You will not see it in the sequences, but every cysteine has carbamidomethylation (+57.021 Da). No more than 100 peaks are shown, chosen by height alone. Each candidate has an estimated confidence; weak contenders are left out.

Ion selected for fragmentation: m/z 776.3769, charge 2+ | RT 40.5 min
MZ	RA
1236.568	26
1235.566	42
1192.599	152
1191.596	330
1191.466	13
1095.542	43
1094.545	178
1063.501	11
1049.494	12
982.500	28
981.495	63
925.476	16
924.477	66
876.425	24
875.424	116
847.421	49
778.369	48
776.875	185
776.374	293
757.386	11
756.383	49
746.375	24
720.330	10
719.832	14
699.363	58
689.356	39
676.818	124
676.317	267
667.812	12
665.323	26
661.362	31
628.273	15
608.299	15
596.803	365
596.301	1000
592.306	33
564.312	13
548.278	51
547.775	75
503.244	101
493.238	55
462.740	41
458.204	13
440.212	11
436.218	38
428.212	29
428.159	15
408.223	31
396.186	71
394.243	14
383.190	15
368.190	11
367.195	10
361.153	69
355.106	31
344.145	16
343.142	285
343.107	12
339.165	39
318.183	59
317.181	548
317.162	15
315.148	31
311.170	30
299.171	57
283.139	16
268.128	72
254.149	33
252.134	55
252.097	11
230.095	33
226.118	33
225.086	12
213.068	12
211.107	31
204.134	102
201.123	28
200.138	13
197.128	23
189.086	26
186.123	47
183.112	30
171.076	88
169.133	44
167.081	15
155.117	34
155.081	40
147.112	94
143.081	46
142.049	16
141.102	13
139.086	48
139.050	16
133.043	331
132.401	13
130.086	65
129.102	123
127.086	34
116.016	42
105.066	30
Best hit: ISCPP[Oxidation]GPAGPVGEP[Oxidation]GK
How sure: highly likely, 90%
Theoretical neutral mass: 1550.7399 Da | Mass error: -0.4 ppm | Cleavages seen: 12 of 15 | Protein: Bm1714 (Bm1714, A0A0K0J2R7) | Location: 101-116 | Observed mass: 1550.739 Da | Residues whose order the peaks leave open: P7-A8, P10-V11, G12-E13
Peak identities:
127.086	internal GP-CO
129.102	y1-H2O
130.086	y1-NH3
133.043	imm. C(cam)
143.081	internal P[Oxidation]G-CO
147.112	y1
155.081	internal GP
169.133	internal PV-CO
171.076	internal P[Oxidation]G
183.112	b2-H2O
186.123	y2-H2O
197.128	internal PV
201.123	b2
204.134	y2
211.107	internal PP[Oxidation]
226.118	internal GPA
254.149	internal GPV
268.128	internal PP[Oxidation]G
283.139	internal GPAG
299.171	y3-H2O
311.170	internal GPVG
317.181	y3
318.183	y3 13C
339.165	internal P[Oxidation]GPA
343.142	b3-H2O
344.145	b3-H2O 13C
361.153	b3
383.190	internal PVGE
396.186	internal P[Oxidation]GPAG
428.159	internal CPP[Oxidation]G
428.212	y4-H2O
436.218	internal PP[Oxidation]GPA
458.204	b4
462.740	y10++
493.238	internal PP[Oxidation]GPAG
503.244	y5
547.775	y12++
548.278	y12++ 13C
596.301	y13++
596.803	y13++ 13C
628.273	b6
676.317	y14++
676.818	y14++ 13C
699.363	y7
719.832	y15++
720.330	y15++ 13C
756.383	y8
757.386	y8 13C
776.374	parent++
776.875	parent++ 13C
924.477	y10
925.476	y10 13C
981.495	y11
982.500	y11 13C
1094.545	y12
1095.542	y12 13C
1191.596	y13
1192.599	y13 13C
1235.566	b13
1236.568	b13 13C

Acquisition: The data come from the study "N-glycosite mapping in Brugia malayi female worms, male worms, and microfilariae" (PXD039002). Material from Brugia malayi was analysed. Recorded for this sample: material: whole worms; time: adult female; treatment: PNGase F deglycosylation in 18O water; extract: total tryptic peptides (no enrichment). The sample was digested using trypsin. The mass spectrometer used was Q Exactive, with HCD as the fragmentation method.